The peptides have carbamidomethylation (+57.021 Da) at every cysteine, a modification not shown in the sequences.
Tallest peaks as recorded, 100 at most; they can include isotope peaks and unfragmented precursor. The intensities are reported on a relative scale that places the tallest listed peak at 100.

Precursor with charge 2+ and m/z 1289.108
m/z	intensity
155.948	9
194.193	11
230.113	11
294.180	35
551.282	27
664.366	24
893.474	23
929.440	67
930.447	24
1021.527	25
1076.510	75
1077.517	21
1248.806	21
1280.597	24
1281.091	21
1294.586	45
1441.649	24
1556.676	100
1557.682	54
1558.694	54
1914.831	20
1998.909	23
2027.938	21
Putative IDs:
* RAGAEGSSNVFSMFDQTQIQEFK (strong, 90%)
Molecular formula: C111H169N31O38S
Intensity explained: 86%
Backbone bonds with an ion: 9 of 22
Taxon: Mus musculus
Observed mass: 2576.201 Da
Order not fixed by the main ion series: R1-V10, S12-M13, T17-Q18, Q20-E21, F22-K23
Ions assigned:
294.180: y2
551.282: y4
664.366: y5
893.474: y7
1021.527: y8
929.440: b10
1076.510: b11
1294.586: b13
1441.649: b14
1556.676: b15
1280.597: precursor-NH3 2+
230.113: internal-QT
930.447: b10 M+1
1077.517: b11 M+1
1281.091: precursor-NH3 2+ M+1
1557.682: b15 M+1
1558.694: b15 M+2

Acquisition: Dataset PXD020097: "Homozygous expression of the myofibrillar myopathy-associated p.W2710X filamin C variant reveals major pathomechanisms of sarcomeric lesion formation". Source organism: Mus musculus. Recorded for this sample: material: soleus muscle fiber sarcoplasm, laser-microdissected; extract: tryptic digest. Digestion of the proteins employed trypsin. The spectra were recorded on Q Exactive.